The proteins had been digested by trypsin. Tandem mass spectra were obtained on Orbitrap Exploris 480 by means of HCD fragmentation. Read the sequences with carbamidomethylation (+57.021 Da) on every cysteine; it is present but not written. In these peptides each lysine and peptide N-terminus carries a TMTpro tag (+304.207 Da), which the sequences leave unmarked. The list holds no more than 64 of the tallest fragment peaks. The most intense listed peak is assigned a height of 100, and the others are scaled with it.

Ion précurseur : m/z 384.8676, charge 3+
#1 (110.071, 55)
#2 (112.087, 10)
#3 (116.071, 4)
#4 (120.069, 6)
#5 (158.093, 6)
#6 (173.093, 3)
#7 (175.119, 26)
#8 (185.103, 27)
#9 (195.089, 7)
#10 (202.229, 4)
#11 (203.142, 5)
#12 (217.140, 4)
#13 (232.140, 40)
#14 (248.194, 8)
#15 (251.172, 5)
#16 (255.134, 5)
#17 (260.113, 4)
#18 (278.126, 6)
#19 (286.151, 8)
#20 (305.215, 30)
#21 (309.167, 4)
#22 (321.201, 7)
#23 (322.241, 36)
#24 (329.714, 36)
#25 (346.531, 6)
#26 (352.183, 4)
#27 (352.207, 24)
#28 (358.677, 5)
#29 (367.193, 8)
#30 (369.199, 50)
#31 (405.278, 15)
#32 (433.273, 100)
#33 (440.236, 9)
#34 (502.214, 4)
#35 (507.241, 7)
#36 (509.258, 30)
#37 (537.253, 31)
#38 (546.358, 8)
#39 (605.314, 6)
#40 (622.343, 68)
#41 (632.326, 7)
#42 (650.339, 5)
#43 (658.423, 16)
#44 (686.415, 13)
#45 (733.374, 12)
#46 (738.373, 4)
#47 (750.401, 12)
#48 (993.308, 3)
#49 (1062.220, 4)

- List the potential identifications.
  QIS(+79.97)AHGR (0.99)

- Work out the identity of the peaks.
  110.07 (H immonium), 112.09 (R-NH3 immonium), 158.09 (y1-NH3), 175.12 (y1), 185.10 (y3++), 195.09 (int(HG)), 232.14 (y2), 255.13 (y5-H3PO4++), 305.22 (tag ion), 352.21 (prec-H3PO4+++), 369.20 (y3), 405.28 (a1), 433.27 (b1), 440.24 (y4), 509.26 (y5-H3PO4), 546.36 (b2), 622.34 (y6-H3PO4), 686.42 (b4-H3PO4)

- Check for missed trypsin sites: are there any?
  No.

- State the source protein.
  Serine/threonine-protein kinase DCLK2 (DCLK2, Q8N568), residues 353 to 359.

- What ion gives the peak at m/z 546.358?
  m/z 546.358: b2, the first 2 residues (QI), charge 1+.